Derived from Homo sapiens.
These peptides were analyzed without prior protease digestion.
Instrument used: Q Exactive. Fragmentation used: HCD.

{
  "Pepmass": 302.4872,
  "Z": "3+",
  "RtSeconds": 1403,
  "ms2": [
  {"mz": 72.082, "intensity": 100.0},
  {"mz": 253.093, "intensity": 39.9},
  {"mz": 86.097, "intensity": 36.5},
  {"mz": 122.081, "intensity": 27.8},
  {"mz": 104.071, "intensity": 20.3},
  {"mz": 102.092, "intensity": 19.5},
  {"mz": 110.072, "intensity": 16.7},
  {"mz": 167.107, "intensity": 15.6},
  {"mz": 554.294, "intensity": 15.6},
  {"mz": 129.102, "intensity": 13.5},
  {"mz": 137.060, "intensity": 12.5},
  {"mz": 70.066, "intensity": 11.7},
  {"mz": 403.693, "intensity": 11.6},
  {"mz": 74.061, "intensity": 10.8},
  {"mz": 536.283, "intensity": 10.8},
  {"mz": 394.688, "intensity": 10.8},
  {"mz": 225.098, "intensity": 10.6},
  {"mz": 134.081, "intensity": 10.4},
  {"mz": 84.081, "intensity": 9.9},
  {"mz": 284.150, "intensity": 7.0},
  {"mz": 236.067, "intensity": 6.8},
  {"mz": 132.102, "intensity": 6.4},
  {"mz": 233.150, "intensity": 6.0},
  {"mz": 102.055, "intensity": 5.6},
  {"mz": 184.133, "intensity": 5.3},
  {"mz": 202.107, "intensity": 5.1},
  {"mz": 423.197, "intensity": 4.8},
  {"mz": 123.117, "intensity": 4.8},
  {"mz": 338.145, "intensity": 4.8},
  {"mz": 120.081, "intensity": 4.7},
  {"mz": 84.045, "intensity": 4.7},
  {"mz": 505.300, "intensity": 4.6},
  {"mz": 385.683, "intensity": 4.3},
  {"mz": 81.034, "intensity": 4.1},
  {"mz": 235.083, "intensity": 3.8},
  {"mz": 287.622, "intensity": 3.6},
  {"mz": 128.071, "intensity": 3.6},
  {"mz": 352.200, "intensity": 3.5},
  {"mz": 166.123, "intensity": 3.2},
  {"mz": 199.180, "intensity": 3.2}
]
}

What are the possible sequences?
VDHPSHTL (high, 98%)

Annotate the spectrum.
132.102 = y1, 233.150 = y2, 554.294 = y5, 403.693 = y7(2+), 352.200 = y3-18, 536.283 = y5-18, 394.688 = y7-18(2+), 225.098 = int SH, 253.093 = int DH, 423.197 = int PSHT, 70.066 = imm(P), 72.082 = imm(V), 74.061 = imm(T), 86.097 = imm(L/I), 110.072 = imm(H)